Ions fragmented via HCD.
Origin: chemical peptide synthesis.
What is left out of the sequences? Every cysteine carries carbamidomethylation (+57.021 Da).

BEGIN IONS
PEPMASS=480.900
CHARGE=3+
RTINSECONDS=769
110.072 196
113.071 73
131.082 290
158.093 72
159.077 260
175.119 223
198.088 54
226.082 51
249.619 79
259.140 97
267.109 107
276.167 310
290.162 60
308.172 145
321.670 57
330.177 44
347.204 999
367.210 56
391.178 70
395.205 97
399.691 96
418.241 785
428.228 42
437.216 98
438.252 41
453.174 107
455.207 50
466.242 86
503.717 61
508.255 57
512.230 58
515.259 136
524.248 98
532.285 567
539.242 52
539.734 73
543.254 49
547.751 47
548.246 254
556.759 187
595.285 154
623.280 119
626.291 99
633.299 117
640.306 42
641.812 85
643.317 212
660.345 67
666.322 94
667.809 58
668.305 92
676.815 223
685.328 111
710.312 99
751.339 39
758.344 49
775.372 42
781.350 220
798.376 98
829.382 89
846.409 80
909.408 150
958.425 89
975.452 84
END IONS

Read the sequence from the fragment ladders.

Precursor: m/z 480.900; charge: 3+; neutral mass: 1439.678 Da.

y ladder (C-terminus first), start = water + proton (19.018):
y1 175.119: +156.101 = R
y2 276.167: +101.048 = T
y3 347.204: +71.037 = A
y4 418.241: +71.037 = A
y5 532.285: +114.044 = N
y6 660.345: +128.060 = Q
y7 775.372: +115.027 = D
y8 846.409: +71.037 = A
y9 975.452: +129.043 = E
From the last y ion to the whole peptide (MH+): 465.23 = a gap (residues unknown)

We read the b series from the N-terminus, starting from a proton (1.007):
b2 159.077: +158.070 = perhaps A + S, or G + T (order unknown)
b? 466.242: +307.165 = a gap (residues unknown)
b? 595.285: +129.043 = E
b? 666.322: +71.037 = A
b? 781.350: +115.028 = D
b? 909.408: +128.058 = Q

The steps fix <gap 158.070><gap 307.165>EADQNAATR, where a mass stands for residues that they leave open.

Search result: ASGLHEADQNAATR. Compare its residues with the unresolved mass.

158.070 Da is AS, whose residues add up to 158.069.
307.165 Da is GLH, whose residues add up to 307.164.
The whole peptide comes to 1439.675 Da, against 1439.678 measured.

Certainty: confident, 99%
Ion assignments:
110.072	imm(H)
131.082	a2
158.093	y1-NH3
159.077	b2
175.119	y1
198.088	b3-H2O
259.140	y2-NH3
267.109	internal-HE
276.167	y2
308.172	internal-GLH
321.670	y6-H2O^2
330.177	y3-NH3
347.204	y3
391.178	b8^2
395.205	internal-SGLH
418.241	y4
437.216	internal-GLHE
453.174	internal-HEAD
455.207	b9^2
466.242	b5
503.717	b10-NH3^2
512.230	b10^2
515.259	y5-NH3
532.285	y5
547.751	b11^2
548.246	y10-NH3^2
556.759	y10^2
595.285	b6
633.299	y12-NH3^2
641.812	y12^2
643.317	y6-NH3
660.345	y6
666.322	b7
676.815	y13-NH3^2
685.328	y13^2
758.344	y7-NH3
775.372	y7
781.350	b8
829.382	y8-NH3
846.409	y8
909.408	b9
958.425	y9-NH3
975.452	y9